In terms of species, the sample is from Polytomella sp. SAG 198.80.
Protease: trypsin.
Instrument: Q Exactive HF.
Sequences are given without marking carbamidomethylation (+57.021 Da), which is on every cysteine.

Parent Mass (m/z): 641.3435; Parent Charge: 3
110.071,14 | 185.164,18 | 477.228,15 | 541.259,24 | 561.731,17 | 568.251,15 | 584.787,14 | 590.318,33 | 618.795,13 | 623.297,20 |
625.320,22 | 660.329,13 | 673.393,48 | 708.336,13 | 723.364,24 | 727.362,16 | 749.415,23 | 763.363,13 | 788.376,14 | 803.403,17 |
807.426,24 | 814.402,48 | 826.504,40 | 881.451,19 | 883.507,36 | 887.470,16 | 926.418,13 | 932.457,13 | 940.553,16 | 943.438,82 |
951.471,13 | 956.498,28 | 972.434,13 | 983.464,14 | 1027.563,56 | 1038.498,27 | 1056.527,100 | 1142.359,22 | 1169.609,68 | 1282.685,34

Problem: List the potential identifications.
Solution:
#1 IVPNSELLLESHINTDK (confidence 0.99)

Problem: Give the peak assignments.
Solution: Imm-H (110.071), a2 (185.164), y4 (477.228), internal PNSEL (541.259), y5 (590.318), b6-NH3 (623.297), y6 (727.362), y7 (814.402), y8-NH3 (926.418), y8 (943.438), y9-H2O (1038.498), y9 (1056.527), y10 (1169.609), y11 (1282.685)

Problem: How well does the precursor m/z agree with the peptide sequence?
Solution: Theoretical m/z 641.3458; mass error -3.6 ppm.

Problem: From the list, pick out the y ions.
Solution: y4, y5, y6, y7, y8, y9, y10 and y11.